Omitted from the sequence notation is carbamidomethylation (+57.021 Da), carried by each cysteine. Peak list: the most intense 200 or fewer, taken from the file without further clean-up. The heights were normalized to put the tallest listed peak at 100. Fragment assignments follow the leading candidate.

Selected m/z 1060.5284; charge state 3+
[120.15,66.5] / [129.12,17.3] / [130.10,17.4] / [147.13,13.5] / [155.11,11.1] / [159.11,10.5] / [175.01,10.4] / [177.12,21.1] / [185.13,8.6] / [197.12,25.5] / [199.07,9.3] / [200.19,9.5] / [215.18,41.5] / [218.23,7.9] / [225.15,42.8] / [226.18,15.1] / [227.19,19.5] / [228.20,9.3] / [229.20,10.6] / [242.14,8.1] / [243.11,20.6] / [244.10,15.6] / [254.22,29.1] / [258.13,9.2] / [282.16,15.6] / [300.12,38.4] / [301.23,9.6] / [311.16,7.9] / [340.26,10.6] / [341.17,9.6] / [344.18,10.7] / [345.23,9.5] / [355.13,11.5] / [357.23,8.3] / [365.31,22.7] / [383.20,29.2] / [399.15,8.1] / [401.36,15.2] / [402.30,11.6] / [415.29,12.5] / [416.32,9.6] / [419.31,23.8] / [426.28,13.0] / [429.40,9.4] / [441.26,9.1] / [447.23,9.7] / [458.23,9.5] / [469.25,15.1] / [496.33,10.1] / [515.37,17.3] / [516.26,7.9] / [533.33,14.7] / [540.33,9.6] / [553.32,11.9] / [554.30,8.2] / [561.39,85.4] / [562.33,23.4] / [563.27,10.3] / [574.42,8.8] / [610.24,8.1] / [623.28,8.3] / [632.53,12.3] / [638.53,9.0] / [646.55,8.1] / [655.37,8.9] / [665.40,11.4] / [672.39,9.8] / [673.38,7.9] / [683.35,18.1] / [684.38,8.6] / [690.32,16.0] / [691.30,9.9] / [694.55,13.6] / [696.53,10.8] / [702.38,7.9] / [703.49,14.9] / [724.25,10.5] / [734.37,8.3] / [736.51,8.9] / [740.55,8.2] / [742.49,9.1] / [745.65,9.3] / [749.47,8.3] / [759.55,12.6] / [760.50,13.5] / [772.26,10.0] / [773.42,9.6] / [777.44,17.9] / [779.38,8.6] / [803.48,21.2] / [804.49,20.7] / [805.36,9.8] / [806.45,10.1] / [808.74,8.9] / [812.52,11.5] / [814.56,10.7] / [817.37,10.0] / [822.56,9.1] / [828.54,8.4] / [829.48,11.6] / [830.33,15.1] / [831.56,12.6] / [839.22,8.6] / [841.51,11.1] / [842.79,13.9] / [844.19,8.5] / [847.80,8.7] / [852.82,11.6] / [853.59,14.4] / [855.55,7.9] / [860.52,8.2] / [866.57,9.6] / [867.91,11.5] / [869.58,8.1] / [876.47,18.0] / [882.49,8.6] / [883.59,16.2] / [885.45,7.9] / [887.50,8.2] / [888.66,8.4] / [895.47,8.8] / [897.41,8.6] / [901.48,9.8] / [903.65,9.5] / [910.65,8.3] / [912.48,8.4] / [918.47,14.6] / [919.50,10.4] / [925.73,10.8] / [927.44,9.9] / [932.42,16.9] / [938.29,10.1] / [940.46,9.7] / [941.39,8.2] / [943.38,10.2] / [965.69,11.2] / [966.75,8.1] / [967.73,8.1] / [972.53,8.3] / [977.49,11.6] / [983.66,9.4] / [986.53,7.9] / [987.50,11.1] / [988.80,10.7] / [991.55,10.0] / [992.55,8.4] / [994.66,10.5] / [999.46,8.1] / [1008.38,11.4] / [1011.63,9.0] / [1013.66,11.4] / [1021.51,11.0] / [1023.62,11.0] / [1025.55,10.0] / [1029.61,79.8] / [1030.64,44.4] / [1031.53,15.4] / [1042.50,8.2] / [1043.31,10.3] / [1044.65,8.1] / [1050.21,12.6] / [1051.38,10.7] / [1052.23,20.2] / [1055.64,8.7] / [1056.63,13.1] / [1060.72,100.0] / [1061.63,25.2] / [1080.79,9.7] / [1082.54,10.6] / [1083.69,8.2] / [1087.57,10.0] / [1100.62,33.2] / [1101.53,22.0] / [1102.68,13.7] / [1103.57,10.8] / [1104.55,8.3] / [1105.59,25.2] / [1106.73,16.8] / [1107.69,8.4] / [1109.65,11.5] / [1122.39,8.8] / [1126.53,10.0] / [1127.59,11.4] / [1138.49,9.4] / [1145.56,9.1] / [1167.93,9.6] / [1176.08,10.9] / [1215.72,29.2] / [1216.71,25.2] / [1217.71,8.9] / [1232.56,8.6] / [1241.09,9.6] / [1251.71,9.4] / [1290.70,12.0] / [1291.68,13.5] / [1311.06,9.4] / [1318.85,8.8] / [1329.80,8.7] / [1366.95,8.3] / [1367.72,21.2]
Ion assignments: y1 +K (147.13) | y2 +A (218.23) | y3 +F (365.31) | y5 +PV (561.39) | y6 +E (690.32) | y7 +L (803.48) | y9 +PE (1029.61) | y10 +A (1100.62) | y11 +D (1215.72) | y21 2+ (1176.08) | y24 2+ +GVE (1318.85) | b2 +EL (243.11) | b3 +G (300.12) | b4 +F (447.23) | b8 (829.48) | b10 +IG (999.46) | b16 2+ (869.58) | y2-H2O (200.19) | b2-H2O (225.15) | b3-H2O (282.16) | a2 (215.18) | y6-H2O or a7 (672.39) | immonium F (120.15) | immonium W (159.11) | y5 13C (562.33) | y9 13C (1030.64) | y10 13C (1101.53) | y11 13C (1216.71)
Plausible peptides: {"ELGFPGVEIGSHVNDWNLDAPELEPVFAK": "very likely"}
Modifications: none | Bonds covered: 16 of 28 | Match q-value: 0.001 | Protein match: 2-amino-3-carboxymuconate-6-semialdehyde decarboxylase (A0A913XMW4) | Location: 137-165 | Measured neutral mass: 3178.563 Da | Stretches of unproven order: E1-L2, G6-E8, I9-G10, S11-W16, N17-L18, P21-E22, P25-V26

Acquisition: The origin of the sample is Exaiptasia diaphana. Sample details: material: host tissue fraction (symbionts removed). The protein sample was treated with trypsin for digestion. MS2 spectra: HCD, acquired on Orbitrap Fusion Lumos. Fragment tolerance: 0.5 m/z.